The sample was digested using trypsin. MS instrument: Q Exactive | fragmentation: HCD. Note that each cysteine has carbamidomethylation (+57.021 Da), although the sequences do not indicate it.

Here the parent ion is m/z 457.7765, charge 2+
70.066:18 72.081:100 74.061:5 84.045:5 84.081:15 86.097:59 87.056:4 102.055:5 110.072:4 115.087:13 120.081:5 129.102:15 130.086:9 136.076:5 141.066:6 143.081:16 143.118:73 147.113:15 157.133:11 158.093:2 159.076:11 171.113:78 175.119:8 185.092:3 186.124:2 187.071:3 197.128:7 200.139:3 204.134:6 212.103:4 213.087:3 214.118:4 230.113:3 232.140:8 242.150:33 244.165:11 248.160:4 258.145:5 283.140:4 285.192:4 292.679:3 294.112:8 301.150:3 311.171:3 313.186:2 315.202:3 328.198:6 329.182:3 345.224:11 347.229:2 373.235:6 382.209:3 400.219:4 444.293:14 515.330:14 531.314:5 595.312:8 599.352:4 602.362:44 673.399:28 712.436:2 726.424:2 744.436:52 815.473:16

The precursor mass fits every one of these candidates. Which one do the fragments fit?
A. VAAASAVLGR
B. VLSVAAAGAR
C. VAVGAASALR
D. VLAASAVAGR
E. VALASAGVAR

A - VAAASAVLGR. Count the b and y ions that match: 13 for A, 2 for B, 4 for C, 3 for D and 5 for E.

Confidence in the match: 0.99
Peaks accounted for: 72.081 = imm(V), 86.097 = imm(L/I), 115.087 = AA-CO internal, 141.066 = AS-H2O internal, 143.081 = AA internal, 143.118 = a(2), 158.093 = y(1)-NH3, 159.076 = AS internal, 171.113 = b(2), 175.119 = y(1), 212.103 = AAS-H2O internal, 214.118 = AAA internal, 230.113 = AAS internal, 232.140 = y(2), 242.150 = b(3), 258.145 = SAV internal, 285.192 = a(4), 292.679 = y(6)-H2O^2+, 301.150 = AAAS internal, 313.186 = b(4), 328.198 = y(3)-NH3, 329.182 = ASAV internal, 345.224 = y(3), 382.209 = b(5)-H2O, 400.219 = b(5), 444.293 = y(4), 515.330 = y(5), 602.362 = y(6), 673.399 = y(7), 726.424 = y(8)-H2O, 744.436 = y(8), 815.473 = y(9)